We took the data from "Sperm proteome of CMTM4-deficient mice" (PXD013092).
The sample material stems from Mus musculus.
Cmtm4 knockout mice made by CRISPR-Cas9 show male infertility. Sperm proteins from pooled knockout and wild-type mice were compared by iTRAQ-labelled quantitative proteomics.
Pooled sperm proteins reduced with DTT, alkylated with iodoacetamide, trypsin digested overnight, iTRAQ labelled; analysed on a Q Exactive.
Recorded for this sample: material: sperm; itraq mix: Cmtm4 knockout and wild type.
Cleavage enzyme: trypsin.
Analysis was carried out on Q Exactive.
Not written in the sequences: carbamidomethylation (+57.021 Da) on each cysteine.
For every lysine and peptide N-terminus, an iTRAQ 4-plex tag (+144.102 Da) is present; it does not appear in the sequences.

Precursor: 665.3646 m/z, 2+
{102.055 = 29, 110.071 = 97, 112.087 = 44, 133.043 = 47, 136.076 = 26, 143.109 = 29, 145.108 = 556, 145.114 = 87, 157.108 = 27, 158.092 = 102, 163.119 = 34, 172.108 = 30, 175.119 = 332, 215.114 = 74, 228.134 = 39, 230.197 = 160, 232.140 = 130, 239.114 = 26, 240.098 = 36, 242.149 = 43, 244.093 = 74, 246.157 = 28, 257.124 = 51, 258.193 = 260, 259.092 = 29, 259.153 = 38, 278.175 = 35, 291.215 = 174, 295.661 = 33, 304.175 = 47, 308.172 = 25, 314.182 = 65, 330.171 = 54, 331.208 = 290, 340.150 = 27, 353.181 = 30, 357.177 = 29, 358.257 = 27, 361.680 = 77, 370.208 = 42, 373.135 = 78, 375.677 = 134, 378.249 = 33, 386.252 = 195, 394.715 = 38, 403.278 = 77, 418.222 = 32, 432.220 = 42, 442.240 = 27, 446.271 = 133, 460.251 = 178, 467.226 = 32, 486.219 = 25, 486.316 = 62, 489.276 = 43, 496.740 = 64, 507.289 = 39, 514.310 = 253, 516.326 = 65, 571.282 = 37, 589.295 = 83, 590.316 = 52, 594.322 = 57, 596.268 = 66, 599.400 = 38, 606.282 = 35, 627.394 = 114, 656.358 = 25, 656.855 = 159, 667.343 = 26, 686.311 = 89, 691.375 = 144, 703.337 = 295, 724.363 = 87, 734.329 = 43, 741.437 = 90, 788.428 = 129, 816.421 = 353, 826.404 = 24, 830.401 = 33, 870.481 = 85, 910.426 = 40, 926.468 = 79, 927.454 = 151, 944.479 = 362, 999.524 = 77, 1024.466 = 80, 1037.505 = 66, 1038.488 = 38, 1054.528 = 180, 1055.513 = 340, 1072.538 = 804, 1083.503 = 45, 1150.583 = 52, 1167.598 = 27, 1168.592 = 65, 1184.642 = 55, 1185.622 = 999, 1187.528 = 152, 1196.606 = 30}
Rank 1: IQQLNEEVGR (99%)
Molecular formula: C53[13C]3H96N17[15N]O19
Bonds covered: 9 of 9
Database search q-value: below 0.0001
Neutral mass: 1328.715 Da
Residues whose order the peaks leave open: none
Peak annotations: y9 = 1072.54, tag ion = 145.11, y8 = 944.48, y7 = 816.42, y9-NH3 = 1055.51, y1 = 175.12, y6 = 703.34, y3 = 331.21, b1 = 258.19, b3 = 514.31, b2 = 386.25, y9-H2O = 1054.53, y4 = 460.25, a1 = 230.20, parent-NH3(2+) = 656.86, y8-NH3 = 927.45, y2 = 232.14, b4 = 627.39, y1-NH3 = 158.09, b5 = 741.44, y6-NH3 = 686.31, b6 = 870.48, y5 = 589.30, y8-H2O = 926.47, internal-NEE = 373.14, b7 = 999.52, y2-NH3 = 215.11, internal-NE = 244.09, y3-NH3 = 314.18, a3 = 486.32, internal-QQ = 257.12, Imm-R-NH3 = 112.09, internal-QL = 242.15, internal-QQL = 370.21, internal-LN = 228.13, a4 = 599.40, y5-H2O = 571.28, internal-EE = 259.09, Imm-E = 102.06, internal-LNE = 357.18, y1-H2O = 157.11, y4-H2O = 442.24, a2 = 358.26, internal-LNEE = 486.22, parent-H2O(2+) = 656.36